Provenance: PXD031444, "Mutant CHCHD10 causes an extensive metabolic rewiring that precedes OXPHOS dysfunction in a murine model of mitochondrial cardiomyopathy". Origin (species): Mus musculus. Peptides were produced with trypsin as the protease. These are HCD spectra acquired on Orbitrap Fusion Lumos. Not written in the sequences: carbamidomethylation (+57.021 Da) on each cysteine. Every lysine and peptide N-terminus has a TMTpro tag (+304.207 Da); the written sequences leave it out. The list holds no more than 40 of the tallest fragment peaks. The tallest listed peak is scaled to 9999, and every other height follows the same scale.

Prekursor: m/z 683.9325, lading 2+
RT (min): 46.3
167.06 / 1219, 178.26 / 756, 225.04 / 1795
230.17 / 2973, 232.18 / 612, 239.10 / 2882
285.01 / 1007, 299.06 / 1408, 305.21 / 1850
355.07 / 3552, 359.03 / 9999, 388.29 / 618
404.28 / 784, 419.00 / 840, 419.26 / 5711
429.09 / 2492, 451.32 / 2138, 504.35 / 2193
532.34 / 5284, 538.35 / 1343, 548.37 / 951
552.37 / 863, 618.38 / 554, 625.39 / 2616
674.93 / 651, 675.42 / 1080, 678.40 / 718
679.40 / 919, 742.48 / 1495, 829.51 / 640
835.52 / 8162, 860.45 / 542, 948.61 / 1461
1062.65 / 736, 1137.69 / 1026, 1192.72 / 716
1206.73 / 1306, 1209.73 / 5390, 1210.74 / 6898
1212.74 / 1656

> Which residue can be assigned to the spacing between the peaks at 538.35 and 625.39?
The spacing comes out at 87.04. That corresponds to serine (S), residue mass 87.03.

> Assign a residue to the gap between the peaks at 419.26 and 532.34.
Observed 113.08, residue mass 113.08, matched to leucine or isoleucine (L/I).

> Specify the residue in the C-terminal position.
Lysine, K.

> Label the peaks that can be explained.
451.32 = y1 +K; 538.35 = y2 +S; 625.39 = y3 +S; 835.52 = y5 +PL; 948.61 = y6 +L; 419.26 = b1 +N; 532.34 = b2 +L; 742.48 = b4 +PL; 829.51 = b5 +S; 504.35 = a2; 674.93 = prec-H2O++; 675.42 = prec-NH3++; 305.21 = whole tag

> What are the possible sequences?
NLPLSSK (confidence 0.95)

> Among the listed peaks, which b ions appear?
b1, b2, b4 and b5.